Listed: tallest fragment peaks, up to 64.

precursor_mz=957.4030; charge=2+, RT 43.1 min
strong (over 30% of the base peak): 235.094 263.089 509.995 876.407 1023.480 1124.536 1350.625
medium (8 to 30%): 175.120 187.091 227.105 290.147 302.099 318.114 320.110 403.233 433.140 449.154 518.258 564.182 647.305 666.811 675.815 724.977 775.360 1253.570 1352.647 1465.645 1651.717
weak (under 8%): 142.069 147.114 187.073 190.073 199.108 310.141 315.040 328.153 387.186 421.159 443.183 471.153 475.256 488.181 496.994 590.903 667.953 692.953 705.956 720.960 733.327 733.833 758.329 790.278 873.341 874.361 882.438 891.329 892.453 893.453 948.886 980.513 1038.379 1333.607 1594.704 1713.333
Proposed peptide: MMGEDPETFTQEDIDR
Confidence: 0.99
Not ruled out: none
Modified residues: none | Theoretical neutral mass: 1912.7819 Da | Precursor mass error: +5.0 ppm | Bond coverage: 14 of 15 | Species: Homo sapiens | Order not shown by the fragments: none
Assigned peaks: y11+ at 1350.63, y7+ at 876.41, a2+ at 235.09, y8+ at 1023.48, y9+ at 1124.54, b2+ at 263.09, b5+ at 564.18, internal MGED at 433.14, y11++ at 675.82, b3+ at 320.11, y6+ at 775.36, y12+ at 1465.65, y1+ at 175.12, y5+ at 647.31, y3+ at 403.23, y4+ at 518.26, b3-H2O+ at 302.10, y11-H2O++ at 666.81, internal PE at 227.11, y14+ at 1651.72, y2+ at 290.15, y10+ at 1253.57, internal MGE at 318.11, b4+ at 449.15, internal GE at 187.07, y11-NH3+ at 1333.61, y12++ isotope at 733.83, internal PET at 328.15, p-NH3++ at 948.89, a4+ at 421.16, b8+ at 891.33, internal PET-H2O at 310.14, y12++ at 733.33, b7+ at 790.28, internal DPET at 443.18, y13+ at 1594.70, y6-NH3+ at 758.33, internal PE-CO at 199.11

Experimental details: The sample derives from Homo sapiens. The fragments were produced by HCD.